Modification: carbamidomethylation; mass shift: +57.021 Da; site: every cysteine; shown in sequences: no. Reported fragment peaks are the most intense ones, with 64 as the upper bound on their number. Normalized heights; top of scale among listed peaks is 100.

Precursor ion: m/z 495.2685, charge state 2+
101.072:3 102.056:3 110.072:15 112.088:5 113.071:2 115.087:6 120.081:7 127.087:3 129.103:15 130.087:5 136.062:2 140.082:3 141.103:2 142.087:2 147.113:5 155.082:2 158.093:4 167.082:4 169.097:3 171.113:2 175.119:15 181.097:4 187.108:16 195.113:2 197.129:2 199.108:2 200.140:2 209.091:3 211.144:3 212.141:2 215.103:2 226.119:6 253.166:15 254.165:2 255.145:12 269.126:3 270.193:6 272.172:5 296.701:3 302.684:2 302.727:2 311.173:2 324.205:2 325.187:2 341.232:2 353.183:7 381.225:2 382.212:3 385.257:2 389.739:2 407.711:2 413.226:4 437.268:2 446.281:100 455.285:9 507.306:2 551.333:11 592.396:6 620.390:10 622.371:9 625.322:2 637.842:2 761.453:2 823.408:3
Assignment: LRAPS(+79.97)LPR
Conf.: very strong, 99%
Mods: phosphorylation on S5 | Elemental formula: C40H73N14O13P | Mass error: +0.5 ppm | Intensity explained: 54% | Backbone bonds with an ion: 5 of 7 | Measured neutral mass: 988.522 Da | Order not fixed by the main ion series: L1-R2, P4-S5
Fragment assignments:
- imm. R-NH3, 112.088
- int AP-CO, 141.103
- y1-NH3+, 158.093
- int AP, 169.097
- y1+, 175.119
- int LP, 211.144
- b2-NH3+, 253.166
- y2-H2O+, 254.165
- y2-NH3+, 255.145
- b2+, 270.193
- y2+, 272.172
- b3-NH3+, 324.205
- b3+, 341.232
- y3+, 385.257
- y7-H3PO4++, 389.739
- p-H3PO4++, 446.281
- b5-H3PO4+, 507.306
- y5-H3PO4+, 551.333
- b6-H3PO4+, 620.390
- y6-H3PO4+, 622.371

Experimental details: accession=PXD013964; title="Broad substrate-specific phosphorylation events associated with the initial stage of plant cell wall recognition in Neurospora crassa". Material from Neurospora crassa was analysed. The sample: strain: FGSC 2489; genotype: wild type; medium: Vogel's salts, pre-grown on 2% sucrose; treatment: D-glucose; dose: 2 mM; time: 2 minute; extract: IMAC phosphopeptide enrichment. Instrument | Q Exactive.